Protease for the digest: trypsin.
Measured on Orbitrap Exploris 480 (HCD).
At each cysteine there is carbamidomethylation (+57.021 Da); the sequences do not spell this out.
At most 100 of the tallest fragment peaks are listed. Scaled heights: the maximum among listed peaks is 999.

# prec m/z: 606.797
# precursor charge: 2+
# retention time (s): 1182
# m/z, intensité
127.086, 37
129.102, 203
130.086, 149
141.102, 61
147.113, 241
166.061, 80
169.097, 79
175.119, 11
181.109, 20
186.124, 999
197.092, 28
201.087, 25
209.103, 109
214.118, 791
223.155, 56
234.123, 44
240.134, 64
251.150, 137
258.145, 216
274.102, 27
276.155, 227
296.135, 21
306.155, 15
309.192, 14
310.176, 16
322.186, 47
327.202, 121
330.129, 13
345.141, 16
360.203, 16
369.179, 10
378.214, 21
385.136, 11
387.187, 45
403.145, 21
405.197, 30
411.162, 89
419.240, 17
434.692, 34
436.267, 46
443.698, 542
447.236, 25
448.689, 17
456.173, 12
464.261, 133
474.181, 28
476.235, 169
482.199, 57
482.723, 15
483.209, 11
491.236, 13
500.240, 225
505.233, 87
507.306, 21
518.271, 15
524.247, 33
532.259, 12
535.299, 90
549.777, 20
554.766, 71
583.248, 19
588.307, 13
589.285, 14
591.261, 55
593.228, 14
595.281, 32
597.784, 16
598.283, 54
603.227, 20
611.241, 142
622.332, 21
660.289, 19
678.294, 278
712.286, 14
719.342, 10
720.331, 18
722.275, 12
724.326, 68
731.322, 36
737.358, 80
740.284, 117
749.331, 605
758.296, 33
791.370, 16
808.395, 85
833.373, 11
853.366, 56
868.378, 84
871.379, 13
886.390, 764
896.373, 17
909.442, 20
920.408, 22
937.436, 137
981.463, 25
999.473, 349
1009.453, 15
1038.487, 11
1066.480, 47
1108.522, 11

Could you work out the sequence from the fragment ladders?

The precursor sits at m/z 606.797 with charge 2+, so the neutral mass is 1211.579 Da.

In the y series, reading runs from the C-terminus and begins at water plus a proton (19.018):
y1 147.113: +128.095 = K
y2 276.155: +129.042 = E
y3 405.197: +129.042 = E
y4 476.235: +71.038 = A
y5 591.261: +115.026 = D
y6 678.294: +87.033 = S
y7 749.331: +71.037 = A
y8 886.390: +137.059 = H
y9 999.473: +113.083 = L/I
Whole peptide (MH+) minus the last y ion: 213.11 = perhaps G + R, or N + V (order unknown)

b series, read from the N-terminus, beginning at a proton (1.007):
b2 214.118: +213.111 = perhaps G + R, or N + V (order unknown)
b3 327.202: +113.084 = L/I
b4 464.261: +137.059 = H
b5 535.299: +71.038 = A
b6 622.332: +87.033 = S
b7 737.358: +115.026 = D
b8 808.395: +71.037 = A
b9 937.436: +129.041 = E
b10 1066.480: +129.044 = E
From the final b ion to the full peptide (MH+, water subtracted): 128.10 = K

The steps fix <gap 213.111>LHASDAEEK, where a mass stands for residues that they leave open. L is written for L/I.

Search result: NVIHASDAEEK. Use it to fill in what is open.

213.111 Da is NV, whose residues add up to 213.111.
Calculated mass 1211.578 Da; observed 1211.579 Da.

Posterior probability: 99%
Peak identities: a2 (186.124), b2 (214.118), y8 (886.390), y7 (749.331), y8^2 (443.698), y9 (999.473), y6 (678.294), y1 (147.113), y2 (276.155), y9^2 (500.240), y2-H2O (258.145), y1-H2O (129.102), y4 (476.235), y1-NH3 (130.086), internal IH (251.150), b9 (937.436), b4 (464.261), b3 (327.202), internal HA (209.103), b5 (535.299), internal HASD (411.162), b8 (808.395), y8-H2O (868.378), b7 (737.358), internal IH-CO (223.155), y5 (591.261), precursor-NH3^2 (598.283), b10 (1066.480), internal IHA (322.186), a4 (436.267), y3-H2O (387.187), y7-H2O (731.322), y8-H2O^2 (434.692), y3 (405.197), b2-NH3 (197.092), internal ASD (274.102), b4-NH3 (447.236), y9-H2O (981.463), internal AE (201.087), b9-NH3 (920.408), y5^2 (296.135), a5 (507.306), b6 (622.332), internal SDAE (403.145), a9 (909.442), y10^2 (549.777), internal HA-CO (181.109), y6-H2O (660.289), b7-NH3 (720.331), b8-NH3 (791.370), b3-NH3 (310.176), internal ASDA (345.141), b5-NH3 (518.271), b3-H2O (309.192), internal AEE (330.129), y9-H2O^2 (491.236), a10 (1038.487), b7^2 (369.179), b7-H2O (719.342)